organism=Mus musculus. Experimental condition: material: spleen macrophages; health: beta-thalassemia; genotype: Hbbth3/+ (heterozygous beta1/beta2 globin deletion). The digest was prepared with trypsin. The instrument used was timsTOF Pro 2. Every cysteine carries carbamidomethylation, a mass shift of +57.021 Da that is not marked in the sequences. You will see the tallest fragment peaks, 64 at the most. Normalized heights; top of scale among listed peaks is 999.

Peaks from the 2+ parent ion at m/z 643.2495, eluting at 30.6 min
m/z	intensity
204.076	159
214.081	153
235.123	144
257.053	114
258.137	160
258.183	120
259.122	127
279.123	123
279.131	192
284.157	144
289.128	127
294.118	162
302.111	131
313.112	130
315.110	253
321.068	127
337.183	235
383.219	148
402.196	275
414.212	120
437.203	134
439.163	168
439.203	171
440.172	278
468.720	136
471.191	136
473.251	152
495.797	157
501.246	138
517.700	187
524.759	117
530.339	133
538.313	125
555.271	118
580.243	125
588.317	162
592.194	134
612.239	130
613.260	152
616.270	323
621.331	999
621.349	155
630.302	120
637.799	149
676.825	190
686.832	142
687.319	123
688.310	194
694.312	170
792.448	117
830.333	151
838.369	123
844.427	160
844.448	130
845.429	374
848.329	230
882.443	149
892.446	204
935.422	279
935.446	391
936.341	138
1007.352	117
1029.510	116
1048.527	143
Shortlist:
1) DSAGVWACCPY - 65%
2) something unlisted - 35%
Observed mass: 1284.484 Da
Ions assigned: y2+ 279.131, y3+ 439.163, b6+ 616.270, b7+ 687.319, b9+ 1007.352, b4-H2O+ 313.112